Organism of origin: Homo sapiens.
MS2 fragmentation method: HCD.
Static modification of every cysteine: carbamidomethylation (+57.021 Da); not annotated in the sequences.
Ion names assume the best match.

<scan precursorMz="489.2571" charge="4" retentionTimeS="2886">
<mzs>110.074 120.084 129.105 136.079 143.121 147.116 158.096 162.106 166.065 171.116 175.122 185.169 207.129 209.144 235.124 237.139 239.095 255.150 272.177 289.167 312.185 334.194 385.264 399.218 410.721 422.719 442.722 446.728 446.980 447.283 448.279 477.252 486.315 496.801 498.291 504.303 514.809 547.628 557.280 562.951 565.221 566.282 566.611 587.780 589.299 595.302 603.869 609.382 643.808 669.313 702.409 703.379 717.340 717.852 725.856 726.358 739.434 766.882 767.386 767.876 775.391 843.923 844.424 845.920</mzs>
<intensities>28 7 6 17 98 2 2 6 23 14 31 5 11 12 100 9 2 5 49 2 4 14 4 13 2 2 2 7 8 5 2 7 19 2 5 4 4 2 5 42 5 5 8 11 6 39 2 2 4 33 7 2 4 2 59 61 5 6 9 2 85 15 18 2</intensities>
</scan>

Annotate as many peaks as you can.
y8(2+) at 587.780, y9(2+) at 669.313, y10(2+) at 725.856, y11(2+) at 775.391, y12(2+) at 843.923, y12(3+) at 562.951, y13(3+) at 595.302, y13(4+) at 446.728, b10(3+) at 399.218, y10-NH3(2+) at 717.340, y11-NH3(2+) at 766.882, imm(H) at 110.074, imm(Y) at 136.079, y13(4+) 13C at 446.980, y10(2+) 13C at 726.358, y11-NH3(2+) 13C at 767.386, y12(2+) 13C at 844.424

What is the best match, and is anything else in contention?
1) GLPHVIYCRVWRWPD (prob. 99%)